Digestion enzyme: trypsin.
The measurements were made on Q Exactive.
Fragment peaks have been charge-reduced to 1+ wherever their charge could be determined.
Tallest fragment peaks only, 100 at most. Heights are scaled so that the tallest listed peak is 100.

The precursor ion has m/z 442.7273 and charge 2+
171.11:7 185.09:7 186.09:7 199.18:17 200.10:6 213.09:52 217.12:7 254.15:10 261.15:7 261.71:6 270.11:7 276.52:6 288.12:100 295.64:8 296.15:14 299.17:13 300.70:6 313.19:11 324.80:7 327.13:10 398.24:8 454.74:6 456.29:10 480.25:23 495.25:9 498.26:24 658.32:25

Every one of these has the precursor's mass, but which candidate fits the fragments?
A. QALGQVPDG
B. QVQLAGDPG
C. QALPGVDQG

Result: A, QALGQVPDG. b and y ions matched: 4 for A, 1 for B and 2 for C.

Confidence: fairly confident
Assigned peaks: internal LG 171.11, internal PD-CO 185.09, internal GQ 186.09, b(2) 200.10, internal PD 213.09, y(3)-H2O 270.11, y(3) 288.12, b(3)-NH3 296.15, internal LGQ 299.17, b(3) 313.19, internal LGQV 398.24, b(5)-H2O 480.25, b(5) 498.26